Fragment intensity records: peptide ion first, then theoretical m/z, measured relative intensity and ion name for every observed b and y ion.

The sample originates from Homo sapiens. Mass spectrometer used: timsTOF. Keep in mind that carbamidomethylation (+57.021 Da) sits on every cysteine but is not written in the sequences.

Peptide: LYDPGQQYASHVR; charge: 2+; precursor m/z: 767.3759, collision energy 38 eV
274.1874 28 y(2)
277.1547 33 b(2)
392.1816 52 b(3)
411.2463 24 y(3)
489.2344 30 b(4)
498.2783 66 y(4)
569.3154 59 y(5)
674.3144 32 b(6)
732.3787 100 y(6)
802.3730 22 b(7)
860.4373 66 y(7)
965.4363 19 b(8)
988.4959 35 y(8)
1045.5173 19 y(9)
1142.5702 65 y(10)
1257.5970 35 y(11)
1260.5643 20 b(11)

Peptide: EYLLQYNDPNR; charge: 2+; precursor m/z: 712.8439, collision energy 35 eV
293.1132 72 b(2)
386.2146 36 y(3)
501.2416 38 y(4)
519.2813 38 b(4)
615.2845 65 y(5)
778.3478 61 y(6)
810.4033 65 b(6)
906.4064 24 y(7)
924.4462 16 b(7)
1019.4905 63 y(8)
1039.4731 100 b(8)
1132.5746 28 y(9)

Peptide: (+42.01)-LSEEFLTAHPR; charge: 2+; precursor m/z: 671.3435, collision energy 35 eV
272.1717 63 y(2)
372.1765 27 b(3)
409.2306 37 y(3)
480.2677 100 y(4)
501.2191 53 b(4)
581.3154 25 y(5)
648.2875 31 b(5)
694.3995 32 y(6)
761.3716 25 b(6)
841.4679 26 y(7)
970.5105 68 y(8)
1099.5531 23 y(9)
1167.5681 21 b(10)
1186.5851 33 y(10)

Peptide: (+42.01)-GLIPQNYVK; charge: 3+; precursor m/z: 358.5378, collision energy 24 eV
487.7871 57 y(8)++
523.2875 100 y(4)
651.3461 37 y(5)
748.3988 20 y(6)
861.4829 51 y(7)
974.5670 51 y(8)

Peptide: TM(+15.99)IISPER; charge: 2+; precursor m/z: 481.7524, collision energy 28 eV
249.0904 65 b(2)
362.1744 73 b(3)
401.2143 36 y(3)
488.2463 100 y(4)
562.2905 28 b(5)
601.3304 43 y(5)
659.3433 43 b(6)
714.4145 79 y(6)
788.3859 17 b(7)
861.4499 33 y(7)

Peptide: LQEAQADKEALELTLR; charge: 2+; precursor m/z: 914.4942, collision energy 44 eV
371.1925 58 b(3)
389.2507 100 y(3)
442.2296 42 b(4)
502.3347 58 y(4)
570.2882 35 b(5)
631.3774 61 y(5)
641.3253 22 b(6)
756.3522 45 b(7)
815.4985 45 y(7)
884.4472 25 b(8)
944.5411 25 y(8)
1072.6361 64 y(9)
1084.5270 32 b(10)
1187.6631 34 y(10)
1197.6110 29 b(11)
1258.7002 49 y(11)
1457.7958 34 y(13)

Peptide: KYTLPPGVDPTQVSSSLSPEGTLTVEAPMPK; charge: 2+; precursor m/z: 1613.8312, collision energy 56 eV
672.3385 84 y(6)
971.5197 57 b(9)
985.5387 34 y(9)
1272.6504 29 y(12)
1369.7031 100 y(13)